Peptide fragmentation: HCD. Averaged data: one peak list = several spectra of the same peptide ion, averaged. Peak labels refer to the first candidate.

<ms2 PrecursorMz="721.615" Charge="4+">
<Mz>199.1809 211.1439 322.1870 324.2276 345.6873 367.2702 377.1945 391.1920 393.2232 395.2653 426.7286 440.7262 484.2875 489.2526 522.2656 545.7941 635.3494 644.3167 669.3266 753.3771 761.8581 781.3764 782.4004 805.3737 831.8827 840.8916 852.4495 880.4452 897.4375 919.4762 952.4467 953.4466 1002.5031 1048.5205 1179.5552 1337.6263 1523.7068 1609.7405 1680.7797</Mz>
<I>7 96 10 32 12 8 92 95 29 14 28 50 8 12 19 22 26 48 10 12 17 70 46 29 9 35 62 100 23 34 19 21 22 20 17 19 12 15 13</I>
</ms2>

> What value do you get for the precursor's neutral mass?
Subtract 1.00728 from the m/z and multiply the result by 4: 2882.431 Da.

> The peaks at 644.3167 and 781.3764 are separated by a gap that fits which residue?
Observed 137.0597, residue mass 137.0589, matched to histidine (H).

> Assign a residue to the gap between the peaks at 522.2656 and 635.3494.
The gap equals 113.0838 and corresponds to leucine or isoleucine (L/I), which has a residue mass of 113.0841.

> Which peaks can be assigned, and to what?
- 322.1870: y2 +FR
- 393.2232: y3 +A
- 522.2656: y4 +E
- 635.3494: y5 +L
- 919.4762: y7 +HF
- 1048.5205: y8 +E
- 1179.5552: y9 +M
- 1337.6263: y11 +GT
- 761.8581: y14(2+) +GGA
- 1609.7405: y15 +S
- 805.3737: y15(2+)
- 1680.7797: y16 +A
- 840.8916: y16(2+)
- 897.4375: y17(2+) +I
- 1002.5031: y19(2+) +PL
- 484.2875: b4
- 644.3167: b5 +C(+57.02)
- 781.3764: b6 +H
- 391.1920: b6(2+)
- 880.4452: b7 +V
- 440.7262: b7(2+)
- 489.2526: b8(2+) +P
- 545.7941: b9(2+) +L
- 831.8827: y16-H2O(2+)
- 753.3771: a6
- 852.4495: a7
- 211.1439: internal PL
- 324.2276: internal PLI
- 395.2653: internal PLIA

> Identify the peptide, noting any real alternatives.
VREVC(+57.02)HVPLIASGGAGTMEHFLEAFR
Posterior probability: 0.99
Alternatives: none in contention

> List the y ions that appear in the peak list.
y2, y3, y4, y5, y7, y8, y9, y11, y14, y15, y16, y17 and y19.